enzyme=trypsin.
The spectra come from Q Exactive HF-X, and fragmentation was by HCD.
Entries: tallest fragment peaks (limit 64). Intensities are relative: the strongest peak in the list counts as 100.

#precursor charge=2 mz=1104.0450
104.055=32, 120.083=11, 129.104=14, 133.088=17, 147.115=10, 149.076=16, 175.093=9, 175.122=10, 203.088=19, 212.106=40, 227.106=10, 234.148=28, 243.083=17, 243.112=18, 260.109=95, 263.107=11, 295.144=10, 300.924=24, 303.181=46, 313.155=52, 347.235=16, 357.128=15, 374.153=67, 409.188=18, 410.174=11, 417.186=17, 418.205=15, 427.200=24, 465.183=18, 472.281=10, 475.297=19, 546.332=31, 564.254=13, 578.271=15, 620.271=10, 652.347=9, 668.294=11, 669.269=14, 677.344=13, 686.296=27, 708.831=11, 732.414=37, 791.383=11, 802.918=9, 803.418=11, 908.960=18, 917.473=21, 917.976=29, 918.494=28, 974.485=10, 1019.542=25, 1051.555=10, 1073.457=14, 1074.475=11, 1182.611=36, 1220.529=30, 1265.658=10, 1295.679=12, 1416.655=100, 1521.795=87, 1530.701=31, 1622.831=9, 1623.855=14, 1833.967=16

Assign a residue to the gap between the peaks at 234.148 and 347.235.
The gap equals 113.087 and corresponds to leucine or isoleucine (L/I), which has a residue mass of 113.084.

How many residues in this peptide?
Residue count: 18.

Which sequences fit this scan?
MQNPNTPEIYTWWAQISK (firm, 99%)

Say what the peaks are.
imm(M) = 104.055 | y1-H2O = 129.104 | y1 = 147.115 | int. NP = 212.106 | int. PE = 227.106 | y2 = 234.148 | b2-NH3 = 243.083 | int. QN = 243.112 | b2 = 260.109 | int. PNT-H2O = 295.144 | int. PNT = 313.155 | y3 = 347.235 | b3-NH3 = 357.128 | b3 = 374.153 | int. NPNT = 427.200 | y4 = 475.297 | y5 = 546.332 | b6-H2O = 668.294 | b6-NH3 = 669.269 | b6 = 686.296 | y6 = 732.414 | y13-H2O^2 = 802.918 | y13-NH3^2 = 803.418 | y15-NH3^2 = 908.960 | y15^2 = 917.473 | y15^2 isotope = 917.976 | y7 = 918.494 | y16^2 = 974.485 | y8 = 1019.542 | y9 = 1182.611 | y10 = 1295.679 | y12 = 1521.795 | y13 = 1622.831

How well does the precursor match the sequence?
Calc. m/z 1104.0331, error +10.7 ppm.

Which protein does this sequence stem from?
Exodeoxyribonuclease III (xth, A0AB35G034, Leuconostoc gelidum), residues 208 to 225 (not unique: other genes encoding it, 1).